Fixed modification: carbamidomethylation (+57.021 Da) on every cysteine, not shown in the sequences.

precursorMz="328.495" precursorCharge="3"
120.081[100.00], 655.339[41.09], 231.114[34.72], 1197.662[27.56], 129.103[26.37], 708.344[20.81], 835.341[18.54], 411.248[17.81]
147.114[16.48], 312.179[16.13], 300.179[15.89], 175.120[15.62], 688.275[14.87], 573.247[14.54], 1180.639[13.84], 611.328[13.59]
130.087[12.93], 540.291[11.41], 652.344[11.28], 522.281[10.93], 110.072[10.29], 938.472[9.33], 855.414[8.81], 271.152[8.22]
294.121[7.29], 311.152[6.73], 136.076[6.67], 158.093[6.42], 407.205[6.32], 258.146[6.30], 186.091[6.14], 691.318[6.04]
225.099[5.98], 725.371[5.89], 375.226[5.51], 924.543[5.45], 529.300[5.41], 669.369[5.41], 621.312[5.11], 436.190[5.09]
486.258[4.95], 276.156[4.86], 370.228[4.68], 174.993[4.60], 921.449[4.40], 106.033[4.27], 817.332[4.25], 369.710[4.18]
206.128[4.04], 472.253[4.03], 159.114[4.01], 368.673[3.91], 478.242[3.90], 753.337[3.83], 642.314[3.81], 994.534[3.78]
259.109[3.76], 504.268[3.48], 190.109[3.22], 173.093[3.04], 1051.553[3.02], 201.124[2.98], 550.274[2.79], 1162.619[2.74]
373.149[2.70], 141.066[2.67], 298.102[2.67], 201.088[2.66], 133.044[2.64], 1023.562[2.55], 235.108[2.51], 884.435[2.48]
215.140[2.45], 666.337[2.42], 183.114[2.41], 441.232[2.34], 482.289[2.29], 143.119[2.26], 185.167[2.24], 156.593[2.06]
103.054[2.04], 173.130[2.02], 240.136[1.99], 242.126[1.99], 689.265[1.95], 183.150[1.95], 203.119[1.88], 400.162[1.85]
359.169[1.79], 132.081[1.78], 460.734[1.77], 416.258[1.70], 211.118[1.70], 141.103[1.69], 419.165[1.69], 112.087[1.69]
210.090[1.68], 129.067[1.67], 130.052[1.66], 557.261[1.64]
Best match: EEQWVHR, probability 80%
Ions assigned: 110.072 Imm-H | 112.087 Imm-R-NH3 | 156.593 y2²⁺ | 158.093 y1-NH3 | 175.120 y1 | 206.128 y3²⁺ | 312.179 y2 | 411.248 y3

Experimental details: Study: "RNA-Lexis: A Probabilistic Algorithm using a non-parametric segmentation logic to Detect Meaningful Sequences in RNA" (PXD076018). The analysed material came from Homo sapiens. Enzyme: trypsin. The mass spectrometer used for acquisition was Orbitrap Exploris 480. Processing: isotope clusters collapsed and converted to charge 1; other peaks left as measured.